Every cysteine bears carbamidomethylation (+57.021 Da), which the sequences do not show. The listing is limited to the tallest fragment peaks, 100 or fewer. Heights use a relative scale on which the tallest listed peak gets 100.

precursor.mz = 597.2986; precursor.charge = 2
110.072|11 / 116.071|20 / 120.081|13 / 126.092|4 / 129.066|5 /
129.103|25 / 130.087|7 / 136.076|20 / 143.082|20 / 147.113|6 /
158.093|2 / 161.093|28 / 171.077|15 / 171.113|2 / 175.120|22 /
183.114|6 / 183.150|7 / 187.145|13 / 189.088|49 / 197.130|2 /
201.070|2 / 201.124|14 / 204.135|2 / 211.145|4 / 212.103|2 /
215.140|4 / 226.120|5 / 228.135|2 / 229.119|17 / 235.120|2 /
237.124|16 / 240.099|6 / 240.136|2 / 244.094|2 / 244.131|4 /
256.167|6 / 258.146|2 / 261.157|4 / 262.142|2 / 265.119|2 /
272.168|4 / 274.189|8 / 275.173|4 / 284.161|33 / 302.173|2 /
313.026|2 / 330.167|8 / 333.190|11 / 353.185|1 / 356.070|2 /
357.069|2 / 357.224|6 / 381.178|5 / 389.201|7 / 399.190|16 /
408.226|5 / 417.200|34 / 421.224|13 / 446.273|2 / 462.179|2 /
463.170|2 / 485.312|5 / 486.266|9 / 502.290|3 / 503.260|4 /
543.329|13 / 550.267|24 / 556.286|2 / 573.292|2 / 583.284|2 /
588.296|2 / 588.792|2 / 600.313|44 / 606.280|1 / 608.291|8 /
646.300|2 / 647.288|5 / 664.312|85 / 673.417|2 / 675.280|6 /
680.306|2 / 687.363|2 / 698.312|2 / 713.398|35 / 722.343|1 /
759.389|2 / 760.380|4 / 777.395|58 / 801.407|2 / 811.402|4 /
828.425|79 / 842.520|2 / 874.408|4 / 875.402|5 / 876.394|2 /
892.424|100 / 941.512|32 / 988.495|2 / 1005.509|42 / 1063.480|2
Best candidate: STLDINEM[Oxidation]VR
Estimated confidence: firm
Elemental formula: C48H84N14O19S; Calculated monoisotopic mass: 1192.5758 Da; Precursor error: +5.7 ppm; Matched intensity: 73%; Bonds covered: 8 of 9; Protein match: Cytospin-A (SPECC1L, Q69YQ0); Protein's organism: Homo sapiens; Order not shown by the fragments: S1-T2
Peak identities: y1-17 = 158.093, a2 = 161.093, b2-18 = 171.077, y1 = 175.120, internal-TL-28 = 187.145, b2 = 189.088, internal-TL-18 = 197.130, internal-LD-28 = 201.124, internal-TL = 215.140, internal-IN = 228.135, internal-LD = 229.119, internal-NE = 244.094, y2 = 274.189, b3-18 = 284.161, b3 = 302.173, internal-TLD = 330.167, y3-64 = 357.224, y6(2+) = 389.201, b4-18 = 399.190, b4 = 417.200, y3 = 421.224, y4-64 = 486.266, y8(2+) = 503.260, y4 = 550.267, p-18(2+) = 588.296, p-18(2+) iso1 = 588.792, y5-64 = 600.313, y5-18 = 646.300, y5-17 = 647.288, y5 = 664.312, y6-64 = 713.398, y6-18 = 759.389, y6 = 777.395, y7-64 = 828.425, y7-18 = 874.408, y7-17 = 875.402, y7 = 892.424, y8-64 = 941.512, y8 = 1005.509

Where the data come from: Species: Homo sapiens. The peptides result from digestion with trypsin. Fragmentation by HCD.